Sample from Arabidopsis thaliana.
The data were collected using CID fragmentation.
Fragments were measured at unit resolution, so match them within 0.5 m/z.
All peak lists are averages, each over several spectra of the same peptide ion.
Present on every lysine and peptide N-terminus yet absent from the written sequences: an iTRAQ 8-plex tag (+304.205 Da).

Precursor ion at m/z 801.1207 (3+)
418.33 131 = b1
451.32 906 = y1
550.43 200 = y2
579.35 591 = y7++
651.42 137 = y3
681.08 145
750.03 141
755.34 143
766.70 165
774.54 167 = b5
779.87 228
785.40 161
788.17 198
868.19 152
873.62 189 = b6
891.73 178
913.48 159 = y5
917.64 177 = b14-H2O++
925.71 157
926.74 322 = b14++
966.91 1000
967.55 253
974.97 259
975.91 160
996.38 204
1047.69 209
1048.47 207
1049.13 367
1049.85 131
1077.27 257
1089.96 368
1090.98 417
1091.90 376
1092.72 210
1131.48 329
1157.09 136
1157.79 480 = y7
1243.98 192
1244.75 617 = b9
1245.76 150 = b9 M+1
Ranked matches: {"LGVAEVQ(deam)ELPFFDTVK": 0.99}
Elemental formula: C98[13C]14H177N23[15N]2O32
Theoretical neutral mass: 2400.3402 Da
Backbone bonds with an ion: 8 of 15
From protein: Glycine dehydrogenase (decarboxylating) 1, mitochondrial (GLDP1, Q94B78)
Location: 445-460
Organism: Arabidopsis thaliana
Residues the ladder does not order: G2-E5, Q7-L9, P10-F11, F12-D13